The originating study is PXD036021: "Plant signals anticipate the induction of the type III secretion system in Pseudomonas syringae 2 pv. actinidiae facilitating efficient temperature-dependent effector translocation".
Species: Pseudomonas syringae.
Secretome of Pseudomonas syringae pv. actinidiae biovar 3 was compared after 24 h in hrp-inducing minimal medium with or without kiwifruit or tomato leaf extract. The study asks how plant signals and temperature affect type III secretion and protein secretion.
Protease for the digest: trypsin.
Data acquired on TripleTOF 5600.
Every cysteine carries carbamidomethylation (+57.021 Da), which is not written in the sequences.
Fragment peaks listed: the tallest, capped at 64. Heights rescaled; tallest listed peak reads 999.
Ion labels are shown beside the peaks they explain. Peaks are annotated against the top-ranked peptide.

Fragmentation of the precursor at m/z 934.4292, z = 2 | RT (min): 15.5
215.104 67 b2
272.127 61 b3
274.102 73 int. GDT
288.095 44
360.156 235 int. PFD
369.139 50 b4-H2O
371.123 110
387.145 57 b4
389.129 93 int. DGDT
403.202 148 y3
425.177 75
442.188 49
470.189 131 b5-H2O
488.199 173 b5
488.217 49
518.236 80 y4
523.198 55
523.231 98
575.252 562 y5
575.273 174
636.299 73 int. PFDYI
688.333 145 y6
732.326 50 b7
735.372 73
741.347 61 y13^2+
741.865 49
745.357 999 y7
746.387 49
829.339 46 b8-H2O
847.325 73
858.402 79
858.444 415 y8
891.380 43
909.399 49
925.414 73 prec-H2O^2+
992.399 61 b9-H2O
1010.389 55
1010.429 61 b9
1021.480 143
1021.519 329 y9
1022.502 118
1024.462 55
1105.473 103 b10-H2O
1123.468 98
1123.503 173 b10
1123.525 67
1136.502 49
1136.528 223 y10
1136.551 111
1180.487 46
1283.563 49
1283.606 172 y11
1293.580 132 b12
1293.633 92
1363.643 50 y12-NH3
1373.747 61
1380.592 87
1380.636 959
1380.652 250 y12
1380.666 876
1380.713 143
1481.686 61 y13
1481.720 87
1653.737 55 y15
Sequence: VDGDTPFDYIGIGDNNR (confidence 99%)
Molecular formula: C80H118N22O30; Backbone bonds with an ion: 13 of 16; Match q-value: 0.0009